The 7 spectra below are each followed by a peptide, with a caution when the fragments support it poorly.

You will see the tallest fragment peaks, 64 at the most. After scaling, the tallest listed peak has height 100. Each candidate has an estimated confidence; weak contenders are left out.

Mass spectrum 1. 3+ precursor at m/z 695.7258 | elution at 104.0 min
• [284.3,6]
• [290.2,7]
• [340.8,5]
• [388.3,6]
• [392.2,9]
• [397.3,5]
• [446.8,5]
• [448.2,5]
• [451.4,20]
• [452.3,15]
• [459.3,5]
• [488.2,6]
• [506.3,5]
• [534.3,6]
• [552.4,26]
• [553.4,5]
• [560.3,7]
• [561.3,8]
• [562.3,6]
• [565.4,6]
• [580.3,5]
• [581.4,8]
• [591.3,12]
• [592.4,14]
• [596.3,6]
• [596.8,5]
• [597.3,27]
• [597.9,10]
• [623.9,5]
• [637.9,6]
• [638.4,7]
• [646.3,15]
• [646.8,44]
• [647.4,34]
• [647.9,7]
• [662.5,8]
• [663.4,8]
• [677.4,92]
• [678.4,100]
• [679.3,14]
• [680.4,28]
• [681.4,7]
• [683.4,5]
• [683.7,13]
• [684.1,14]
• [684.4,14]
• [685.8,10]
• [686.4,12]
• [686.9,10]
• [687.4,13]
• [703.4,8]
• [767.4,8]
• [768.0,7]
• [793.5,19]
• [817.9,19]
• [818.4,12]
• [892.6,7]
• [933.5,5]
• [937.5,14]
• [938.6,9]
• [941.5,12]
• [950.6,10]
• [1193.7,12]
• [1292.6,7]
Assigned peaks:
* 451.4 = y1 +K[iTRAQ8plex]
* 552.4 = y2 +T
* 680.4 = y3 +Q
* 340.8 = y3^2
* 793.5 = y4 +L
* 397.3 = y4^2
* 892.6 = y5 +V
* 446.8 = y5^2
* 565.4 = b2 +[iTRAQ8plex]-FL
* 950.6 = b5 +EQQ
* 1193.7 = b7 +N[Deamidated]Q
* 597.3 = b7^2
* 1292.6 = b8 +V
* 646.8 = b8^2
* 703.4 = b9^2 +L
* 767.4 = b10^2 +Q
* 818.4 = b11^2 +T
* 534.3 = y2-18
* 662.5 = y3-18
* 663.4 = y3-17
* 687.4 = y9-18^2
* 677.4 = b3-17
* 933.5 = b5-17
* 637.9 = b8-18^2
* 553.4 = y2 M+1
* 681.4 = y3 M+1
Match: [iTRAQ8plex]-FLEQQN[Deamidated]QVLQTK[iTRAQ8plex] (prob. 0.50) or [iTRAQ8plex]-FLEQQNQ[Deamidated]VLQTK[iTRAQ8plex] (prob. 0.40) or [iTRAQ8plex]-FLEQQ[Deamidated]NQVLQTK[iTRAQ8plex] (prob. 0.05)
Localization is not certain.

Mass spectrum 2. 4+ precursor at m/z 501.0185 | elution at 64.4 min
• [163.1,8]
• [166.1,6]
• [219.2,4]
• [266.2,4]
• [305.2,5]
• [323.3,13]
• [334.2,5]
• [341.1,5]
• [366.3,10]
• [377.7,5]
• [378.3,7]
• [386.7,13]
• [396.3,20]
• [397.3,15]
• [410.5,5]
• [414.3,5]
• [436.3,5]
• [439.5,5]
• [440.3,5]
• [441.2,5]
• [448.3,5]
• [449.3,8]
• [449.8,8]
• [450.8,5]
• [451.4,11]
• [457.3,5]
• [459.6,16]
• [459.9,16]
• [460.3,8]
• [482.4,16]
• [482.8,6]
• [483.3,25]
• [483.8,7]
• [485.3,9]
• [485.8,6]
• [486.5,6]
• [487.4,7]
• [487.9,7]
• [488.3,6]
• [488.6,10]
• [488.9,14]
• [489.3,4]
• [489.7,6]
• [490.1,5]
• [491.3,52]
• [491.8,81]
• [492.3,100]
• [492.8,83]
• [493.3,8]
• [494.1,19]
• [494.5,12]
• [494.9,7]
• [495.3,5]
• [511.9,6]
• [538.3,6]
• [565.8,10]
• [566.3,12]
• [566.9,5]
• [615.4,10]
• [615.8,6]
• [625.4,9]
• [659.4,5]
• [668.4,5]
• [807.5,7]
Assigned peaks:
* 451.4 = y1 +K[iTRAQ8plex]
* 538.3 = y2 +S
* 625.4 = y3 +S
* 386.7 = y4^2 +M[Oxidation]
* 494.1 = y6^2 +DV
* 565.8 = b8^2
* 615.4 = b9^2 +V
Match: K[iTRAQ8plex]AYGGAYDVM[Oxidation]SSK[iTRAQ8plex] (prob. 0.60) or [iTRAQ8plex]-KAYGGAYDVM[Oxidation]SSK[iTRAQ8plex] (prob. 0.15)
Localization is not certain.

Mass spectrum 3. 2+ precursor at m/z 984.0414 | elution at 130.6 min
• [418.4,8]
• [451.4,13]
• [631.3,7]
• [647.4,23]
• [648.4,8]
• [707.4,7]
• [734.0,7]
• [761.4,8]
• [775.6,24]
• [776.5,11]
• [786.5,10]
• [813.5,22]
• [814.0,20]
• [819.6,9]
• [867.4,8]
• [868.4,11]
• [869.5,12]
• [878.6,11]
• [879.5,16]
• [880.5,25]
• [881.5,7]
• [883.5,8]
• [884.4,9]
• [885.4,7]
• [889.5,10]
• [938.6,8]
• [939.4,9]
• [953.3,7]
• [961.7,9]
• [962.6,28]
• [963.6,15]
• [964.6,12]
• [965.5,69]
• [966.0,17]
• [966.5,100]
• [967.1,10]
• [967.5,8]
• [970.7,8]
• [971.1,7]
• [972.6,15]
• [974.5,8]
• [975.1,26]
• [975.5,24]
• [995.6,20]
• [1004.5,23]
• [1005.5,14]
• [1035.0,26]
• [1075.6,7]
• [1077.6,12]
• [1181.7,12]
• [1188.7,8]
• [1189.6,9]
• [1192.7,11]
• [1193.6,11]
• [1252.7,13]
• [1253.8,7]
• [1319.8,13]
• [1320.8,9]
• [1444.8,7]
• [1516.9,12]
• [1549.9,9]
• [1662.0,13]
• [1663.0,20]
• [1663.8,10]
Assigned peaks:
* 451.4 = y1 +K[iTRAQ8plex]
* 962.6 = y6
* 1077.6 = y7 +D
* 1319.8 = y9 +LE
* 418.4 = b1 +[iTRAQ8plex]-L
* 647.4 = b3 +ND
* 889.5 = b5 +LE
* 1004.5 = b6 +D
* 1075.6 = b7 +A
* 1188.7 = b8 +L
* 1444.8 = b10 +QQ
* 761.4 = y4-17
* 1189.6 = y8-17
* 974.5 = p-18^2
* 648.4 = b3 M+1
* 963.6 = y6 M+1
* 1005.5 = b6 M+1
* 1320.8 = y9 M+1
Match: [iTRAQ8plex]-LNDLEDALQQAK[iTRAQ8plex] with an M+1 precursor (prob. 0.55) or [iTRAQ8plex]-LNDLEDALQQ[Deamidated]AK[iTRAQ8plex] (prob. 0.15) or [iTRAQ8plex]-LNDLEDALQ[Deamidated]QAK[iTRAQ8plex] (prob. 0.15)
Protein: Keratin, type II cytoskeletal 1 (KRT1, P04264)
Taxon: Homo sapiens

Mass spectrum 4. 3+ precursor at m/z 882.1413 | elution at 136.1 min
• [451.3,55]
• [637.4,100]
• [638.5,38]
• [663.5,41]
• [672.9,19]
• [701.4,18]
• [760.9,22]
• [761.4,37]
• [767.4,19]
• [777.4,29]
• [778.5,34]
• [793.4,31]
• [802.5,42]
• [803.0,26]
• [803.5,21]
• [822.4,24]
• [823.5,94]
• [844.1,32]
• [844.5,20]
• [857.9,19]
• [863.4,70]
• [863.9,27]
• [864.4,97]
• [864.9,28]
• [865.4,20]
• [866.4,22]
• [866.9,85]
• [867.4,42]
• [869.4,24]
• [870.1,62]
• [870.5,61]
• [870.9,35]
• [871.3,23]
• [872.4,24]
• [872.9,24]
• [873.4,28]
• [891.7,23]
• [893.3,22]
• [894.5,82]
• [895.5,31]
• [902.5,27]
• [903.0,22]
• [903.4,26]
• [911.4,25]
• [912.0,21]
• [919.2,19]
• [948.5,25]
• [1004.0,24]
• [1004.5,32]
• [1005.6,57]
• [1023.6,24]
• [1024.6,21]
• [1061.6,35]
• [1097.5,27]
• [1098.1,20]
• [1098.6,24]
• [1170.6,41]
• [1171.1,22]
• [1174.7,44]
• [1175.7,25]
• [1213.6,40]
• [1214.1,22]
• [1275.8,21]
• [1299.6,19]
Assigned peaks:
* 451.3 = y1 +K[iTRAQ8plex]
* 637.4 = y2 +W
* 823.5 = y4 +N[Deamidated]A
* 894.5 = y5 +A
* 1023.6 = y6 +E
* 948.5 = b5
* 1061.6 = b6 +L
* 1174.7 = b7 +L
* 1275.8 = b8 +T
* 761.4 = b11^2 +SGT
* 911.4 = b14^2 +TEA
* 1004.5 = b16^2 +N[Deamidated]A
* 1097.5 = b17^2 +W
* 672.9 = b9-18^2
* 701.4 = b10-18^2
* 802.5 = b12-18^2
* 866.9 = b13-18^2
* 902.5 = b14-18^2
* 638.5 = y2 M+1
* 895.5 = y5 M+1
* 1175.7 = b7 M+1
Match: [iTRAQ8plex]-INTQ[Deamidated]WLLTSGTTEAN[Deamidated]AWK[iTRAQ8plex] (prob. 0.55) or [iTRAQ8plex]-IN[Deamidated]TQWLLTSGTTEAN[Deamidated]AWK[iTRAQ8plex] (prob. 0.35)
Localization is not certain.
Protein: Streptavidin (P22629)
Taxon: Streptomyces avidinii

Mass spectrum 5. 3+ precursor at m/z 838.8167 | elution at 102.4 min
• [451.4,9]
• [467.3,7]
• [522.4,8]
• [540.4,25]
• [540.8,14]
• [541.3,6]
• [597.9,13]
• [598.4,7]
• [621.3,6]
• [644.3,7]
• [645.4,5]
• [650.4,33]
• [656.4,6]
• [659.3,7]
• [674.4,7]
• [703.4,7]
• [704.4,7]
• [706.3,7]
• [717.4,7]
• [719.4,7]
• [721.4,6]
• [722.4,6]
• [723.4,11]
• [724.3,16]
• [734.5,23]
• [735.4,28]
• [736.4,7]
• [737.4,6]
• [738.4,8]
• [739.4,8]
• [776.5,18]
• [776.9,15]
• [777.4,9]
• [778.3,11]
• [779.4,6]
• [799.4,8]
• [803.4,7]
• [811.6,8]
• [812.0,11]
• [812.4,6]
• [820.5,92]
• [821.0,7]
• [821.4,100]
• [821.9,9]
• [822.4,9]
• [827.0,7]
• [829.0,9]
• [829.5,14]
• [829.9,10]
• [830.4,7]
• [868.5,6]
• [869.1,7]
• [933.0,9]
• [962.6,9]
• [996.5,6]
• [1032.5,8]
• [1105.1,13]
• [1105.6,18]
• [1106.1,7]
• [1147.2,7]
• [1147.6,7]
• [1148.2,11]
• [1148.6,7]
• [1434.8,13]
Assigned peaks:
* 451.4 = y1 +K[iTRAQ8plex]
* 522.4 = y2 +A
* 650.4 = y3 +Q
* 778.3 = y4 +Q
* 962.6 = y6 +AL
* 1434.8 = y10
* 540.4 = b4^2
* 597.9 = b5^2 +D
* 776.5 = b8^2 +LED
* 812.0 = b9^2 +A
* 868.5 = b10^2 +L
* 933.0 = b11^2 +Q
* 996.5 = b12^2 +Q
* 1032.5 = b13^2 +A
* 779.4 = y4 M+1
Match: [iTRAQ8plex]-NK[iTRAQ8plex]LN[Deamidated]DLEDALQQAK[iTRAQ8plex] with an M+1 precursor (prob. 0.70) or [iTRAQ8plex]-N[Deamidated]K[iTRAQ8plex]LN[Deamidated]DLEDALQQAK[iTRAQ8plex] (prob. 0.05)

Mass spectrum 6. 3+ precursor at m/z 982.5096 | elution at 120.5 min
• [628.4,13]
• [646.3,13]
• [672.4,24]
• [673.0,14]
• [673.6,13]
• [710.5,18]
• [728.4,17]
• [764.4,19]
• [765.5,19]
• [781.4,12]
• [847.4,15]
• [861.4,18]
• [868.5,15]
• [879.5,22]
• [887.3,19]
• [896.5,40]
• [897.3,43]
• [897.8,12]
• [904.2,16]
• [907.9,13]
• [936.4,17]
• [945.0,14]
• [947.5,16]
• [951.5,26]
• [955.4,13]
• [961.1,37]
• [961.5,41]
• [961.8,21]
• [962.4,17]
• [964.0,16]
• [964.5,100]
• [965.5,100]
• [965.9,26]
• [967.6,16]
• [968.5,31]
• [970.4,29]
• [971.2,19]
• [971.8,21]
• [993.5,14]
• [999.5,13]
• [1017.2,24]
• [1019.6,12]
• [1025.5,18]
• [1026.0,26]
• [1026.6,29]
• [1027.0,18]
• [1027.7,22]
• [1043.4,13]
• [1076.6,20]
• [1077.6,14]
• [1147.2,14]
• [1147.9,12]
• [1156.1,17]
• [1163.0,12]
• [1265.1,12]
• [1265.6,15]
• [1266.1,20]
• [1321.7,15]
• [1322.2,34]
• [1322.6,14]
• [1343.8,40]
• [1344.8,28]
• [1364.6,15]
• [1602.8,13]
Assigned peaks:
* 710.5 = y6
* 1019.6 = y9 +PLV
* 1076.6 = y10 +G
* 1343.8 = y13 +PVA
* 672.4 = y13^2
* 1026.0 = y19^2
* 781.4 = b4
* 896.5 = b5 +D
* 993.5 = b6 +P
* 1602.8 = b11
* 964.0 = b15^2
* 1147.9 = y21^2 or y11
* 1077.6 = y10 M+1
* 1344.8 = y13 M+1
Match: [iTRAQ8plex]-IYAEDPSNNFM[Oxidation]PVAGPLVHLSTPR (prob. 0.90)
Monoisotopic mass: 2944.5060 Da
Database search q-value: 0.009
Protein: Methylcrotonoyl-CoA carboxylase subunit alpha, mitochondrial (MCCC1, Q96RQ3)
Taxon: Homo sapiens
Residues the ladder does not order: I1-E4, S7-M11, P12-A14, P16-V18, H19-R24

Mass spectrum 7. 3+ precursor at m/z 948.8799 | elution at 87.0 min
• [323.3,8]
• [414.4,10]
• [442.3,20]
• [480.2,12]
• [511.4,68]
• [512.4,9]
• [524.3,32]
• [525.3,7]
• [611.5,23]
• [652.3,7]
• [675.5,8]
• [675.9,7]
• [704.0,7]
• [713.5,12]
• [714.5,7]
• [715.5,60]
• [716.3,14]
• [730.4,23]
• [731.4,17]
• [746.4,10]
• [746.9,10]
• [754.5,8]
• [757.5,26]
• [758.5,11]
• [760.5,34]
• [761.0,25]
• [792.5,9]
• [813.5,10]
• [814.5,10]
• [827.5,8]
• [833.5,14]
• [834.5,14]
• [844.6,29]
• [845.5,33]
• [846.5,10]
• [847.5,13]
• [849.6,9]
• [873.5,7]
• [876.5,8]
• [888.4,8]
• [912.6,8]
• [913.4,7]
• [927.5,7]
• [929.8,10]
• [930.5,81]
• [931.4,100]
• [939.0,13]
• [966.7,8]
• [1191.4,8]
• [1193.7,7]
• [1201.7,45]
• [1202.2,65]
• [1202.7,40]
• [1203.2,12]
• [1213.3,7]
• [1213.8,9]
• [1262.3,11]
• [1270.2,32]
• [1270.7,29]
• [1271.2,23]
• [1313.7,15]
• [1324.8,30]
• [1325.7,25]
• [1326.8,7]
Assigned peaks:
* 1202.2 = y18^2
* 442.3 = b1 +[iTRAQ8plex]-H
* 652.3 = b3 +PI
* 611.5 = b5^2 +K[iTRAQ8plex]H
* 675.5 = b6^2 +Q
* 704.0 = b7^2 +G
* 760.5 = b8^2 +L
* 873.5 = b10^2 +PQ[Deamidated]
* 1213.8 = b16-18^2
* 1270.2 = b17-18^2
* 414.4 = a1
* 511.4 = a2
Match: [iTRAQ8plex]-HPIK[iTRAQ8plex]HQGLPQ[Deamidated]EVLNENLLR (prob. 0.30) or [iTRAQ8plex]-HPIK[iTRAQ8plex]HQ[Deamidated]GLPQEVLNENLLR (prob. 0.15) or [iTRAQ8plex]-HPIK[iTRAQ8plex]HQGLPQEVLNENLLR with an M+1 precursor (prob. 0.05)

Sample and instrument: The specimen is from Homo sapiens. Conditions of this sample: material: brain frontal lobe extract; clinical group: non-dementia postmortem; extract: streptavidin affinity capture eluate with biotinylated somatostatin peptide baits; mixed baits: SST28, SST14, SST14Δ7–10 control. Digested with trypsin. The measurements used Orbitrap Fusion ETD as the mass spectrometer and CID for fragmentation. Expect fragment mass errors of up to 0.5 m/z.